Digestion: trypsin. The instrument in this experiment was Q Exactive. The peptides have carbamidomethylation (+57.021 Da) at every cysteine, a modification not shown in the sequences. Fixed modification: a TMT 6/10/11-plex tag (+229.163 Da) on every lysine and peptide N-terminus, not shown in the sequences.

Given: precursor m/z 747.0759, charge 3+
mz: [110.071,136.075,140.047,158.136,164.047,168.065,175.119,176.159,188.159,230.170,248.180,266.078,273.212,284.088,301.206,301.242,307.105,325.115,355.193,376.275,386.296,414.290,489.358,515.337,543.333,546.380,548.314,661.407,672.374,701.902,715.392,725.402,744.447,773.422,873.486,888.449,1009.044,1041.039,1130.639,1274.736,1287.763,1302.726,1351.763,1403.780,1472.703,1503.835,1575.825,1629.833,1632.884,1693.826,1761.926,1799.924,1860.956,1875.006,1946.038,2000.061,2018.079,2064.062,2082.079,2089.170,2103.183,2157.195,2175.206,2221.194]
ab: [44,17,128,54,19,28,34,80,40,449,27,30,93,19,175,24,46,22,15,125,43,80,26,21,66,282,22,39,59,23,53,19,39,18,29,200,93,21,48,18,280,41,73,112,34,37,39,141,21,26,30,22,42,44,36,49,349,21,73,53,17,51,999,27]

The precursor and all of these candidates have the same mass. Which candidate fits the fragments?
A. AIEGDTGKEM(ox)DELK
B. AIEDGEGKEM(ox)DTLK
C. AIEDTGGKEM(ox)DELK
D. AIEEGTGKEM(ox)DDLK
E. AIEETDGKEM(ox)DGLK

E, AIEETDGKEM(ox)DGLK. How many b and y ions match? 6 for A, 6 for B, 5 for C, 6 for D and 13 for E.

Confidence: 99%
Marked peaks:
tag ion 230.170
y3 546.380
y8-CH4SO 1287.763
b6 888.449
b1 301.206
b11-CH4SO 1629.833
y1 376.275
a1 273.212
b2 414.290
y8 1351.763
b3 543.333
b4 672.374
y13-CH4SO 1875.006
a2 386.296
b8 1302.726
y5-CH4SO 744.447
y4 661.407
y10-CH4SO 1503.835
y12-CH4SO 1761.926
y6-CH4SO 873.486
b11 1693.826
y2 489.358
a3 515.337
y11-CH4SO 1632.884
b5 773.422
a8 1274.736